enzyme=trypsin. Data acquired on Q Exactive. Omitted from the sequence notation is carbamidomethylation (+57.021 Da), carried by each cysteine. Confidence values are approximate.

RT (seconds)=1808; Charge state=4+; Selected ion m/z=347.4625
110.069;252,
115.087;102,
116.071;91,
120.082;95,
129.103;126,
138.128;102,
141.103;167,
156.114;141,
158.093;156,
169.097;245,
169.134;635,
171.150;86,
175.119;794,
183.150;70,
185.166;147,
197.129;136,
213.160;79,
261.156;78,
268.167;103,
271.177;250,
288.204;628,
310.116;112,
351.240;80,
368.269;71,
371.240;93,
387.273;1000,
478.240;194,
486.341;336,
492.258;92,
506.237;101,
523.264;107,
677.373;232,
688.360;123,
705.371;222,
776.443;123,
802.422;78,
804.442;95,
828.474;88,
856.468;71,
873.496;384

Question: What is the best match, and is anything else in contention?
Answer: PVDGHKPAVVVLR (99%)

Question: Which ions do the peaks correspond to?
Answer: PA-CO internal = 141.103 | y1-NH3 = 158.093 | PA internal = 169.097 | a2 = 169.134 | y1 = 175.119 | VL-CO internal = 185.166 | b2 = 197.129 | VL internal = 213.160 | PAV internal = 268.167 | y2-NH3 = 271.177 | y2 = 288.204 | DGH internal = 310.116 | y3 = 387.273 | a5 = 478.240 | y4 = 486.341 | b5 = 506.237 | b8 = 802.422

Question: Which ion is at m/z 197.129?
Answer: Identity of m/z 197.129: b2 - the first 2 residues (PV), charge 1+.